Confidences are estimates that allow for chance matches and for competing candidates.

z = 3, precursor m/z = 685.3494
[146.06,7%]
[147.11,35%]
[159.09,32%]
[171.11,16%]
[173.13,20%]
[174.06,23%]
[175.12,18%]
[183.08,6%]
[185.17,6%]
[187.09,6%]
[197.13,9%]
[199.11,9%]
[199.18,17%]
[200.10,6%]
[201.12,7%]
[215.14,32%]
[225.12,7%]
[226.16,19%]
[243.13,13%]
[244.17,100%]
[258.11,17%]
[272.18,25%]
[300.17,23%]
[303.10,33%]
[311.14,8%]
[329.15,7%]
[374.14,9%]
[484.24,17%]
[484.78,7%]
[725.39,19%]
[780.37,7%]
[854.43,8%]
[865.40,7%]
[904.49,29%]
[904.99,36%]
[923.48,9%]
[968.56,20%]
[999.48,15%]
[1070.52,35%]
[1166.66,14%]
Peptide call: (ac)-MEAQELGSPTPTYHLLPK [90%]
Monoisotopic mass: 2053.0190 Da; Mass error: +3.6 ppm; Share of listed intensity explained: 39%; Bonds covered: 7 of 17; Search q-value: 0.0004; Protein: Y+L amino acid transporter 2 (Slc7a6, Q8BGK6); Taxon: Mus musculus; Residues whose order the peaks leave open: Q4-S8, P9-T10, P11-L16
Peak identities: a1 (146.06); y1 (147.11); b1 (174.06); y2-H2O (226.16); y2 (244.17); b2 (303.10); int(EAQ-H2O) (311.14); int(EAQ) (329.15); b3 (374.14); y8++ (484.78); y8 (968.56); y10 (1166.66)

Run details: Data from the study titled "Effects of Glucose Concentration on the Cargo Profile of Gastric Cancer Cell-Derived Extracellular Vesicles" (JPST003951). The sample derives from Mus musculus. Recorded for this sample: strain: GAN-KP gastric cancer cells; material: extracellular vesicles from conditioned medium. Protease: trypsin. Instrument for these spectra: Q Exactive.